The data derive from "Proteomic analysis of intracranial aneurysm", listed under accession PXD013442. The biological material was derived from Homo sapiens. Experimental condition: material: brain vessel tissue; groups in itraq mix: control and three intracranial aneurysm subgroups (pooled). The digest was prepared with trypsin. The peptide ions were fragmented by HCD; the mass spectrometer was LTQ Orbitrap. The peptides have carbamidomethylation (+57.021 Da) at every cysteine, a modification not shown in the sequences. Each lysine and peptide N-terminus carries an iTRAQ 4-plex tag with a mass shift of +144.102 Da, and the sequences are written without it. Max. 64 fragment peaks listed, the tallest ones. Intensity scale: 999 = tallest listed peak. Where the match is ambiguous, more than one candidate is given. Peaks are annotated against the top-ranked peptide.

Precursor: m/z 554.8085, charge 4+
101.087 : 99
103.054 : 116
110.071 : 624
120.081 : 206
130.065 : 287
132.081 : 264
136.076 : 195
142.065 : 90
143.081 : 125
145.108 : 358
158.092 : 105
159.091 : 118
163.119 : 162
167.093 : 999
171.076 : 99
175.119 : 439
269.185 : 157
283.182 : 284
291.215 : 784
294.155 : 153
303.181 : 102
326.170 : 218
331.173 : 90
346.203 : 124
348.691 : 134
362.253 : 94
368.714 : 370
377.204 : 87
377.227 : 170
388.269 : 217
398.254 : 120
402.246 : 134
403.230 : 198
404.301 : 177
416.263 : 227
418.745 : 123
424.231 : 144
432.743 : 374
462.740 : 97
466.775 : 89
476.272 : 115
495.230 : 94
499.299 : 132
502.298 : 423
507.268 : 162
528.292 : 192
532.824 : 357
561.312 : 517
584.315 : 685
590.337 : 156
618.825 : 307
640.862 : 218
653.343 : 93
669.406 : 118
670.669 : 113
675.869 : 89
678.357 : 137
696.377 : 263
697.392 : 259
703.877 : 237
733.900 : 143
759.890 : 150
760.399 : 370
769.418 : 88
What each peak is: 145.108 is whole tag, 158.092 is y1-NH3, 175.119 is y1, 303.181 is y3, 331.173 is b2, 424.231 is int RP(ox)GP, 507.268 is y16(3+), 528.292 is y6, 561.312 is y12(2+), 584.315 is b5, 618.825 is y13(2+), 669.406 is a6, 697.392 is b6, 703.877 is y15(2+), 760.399 is y16(2+)
Potential peptides: {"EGPVGLP(ox)GIDGRP(ox)GPIGPAGAR": "long shot"}
Neutral mass: 2215.205 Da